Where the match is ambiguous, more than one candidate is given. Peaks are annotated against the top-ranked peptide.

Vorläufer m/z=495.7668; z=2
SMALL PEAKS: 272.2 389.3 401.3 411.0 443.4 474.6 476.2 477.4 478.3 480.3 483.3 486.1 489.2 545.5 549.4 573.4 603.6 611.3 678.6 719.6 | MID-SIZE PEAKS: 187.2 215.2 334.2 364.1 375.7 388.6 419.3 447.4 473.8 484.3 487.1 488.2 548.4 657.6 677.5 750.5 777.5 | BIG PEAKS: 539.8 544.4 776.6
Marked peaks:
| m/z | ion |
|---|---|
| 187.2 | a2+ |
| 215.2 | b2+ |
| 272.2 | y2+ |
| 401.3 | y3+ |
| 443.4 | b4+ |
| 487.1 | precursor-H2O++ |
| 548.4 | y4+ |
| 549.4 | y4+ isotope |
| 677.5 | y5+ |
| 678.6 | y5+ isotope |
| 719.6 | b6+ |
| 776.6 | y6+ |
| 777.5 | y6+ isotope |
Top hit: TIVEFEPR [confident, 98%]
Modified residues: none | Elemental formula: C45H71N11O14 | Precursor error: +0.9 ppm | Intensity explained: 40% | Bond coverage: 5 of 7 | Precursor neutral mass: 989.519 Da

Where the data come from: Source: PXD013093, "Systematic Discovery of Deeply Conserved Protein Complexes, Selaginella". Biological source: Selaginella moellendorffii. Recorded for this sample: run type: fraction series; material: green tissue; extract: native protein extract, size exclusion chromatography; fraction: SEC fraction 12. Proteins were subjected to digestion with trypsin. Measurements were performed with Orbitrap Fusion Lumos as the instrument. Fragment masses are of low resolution, good to about 0.5 m/z.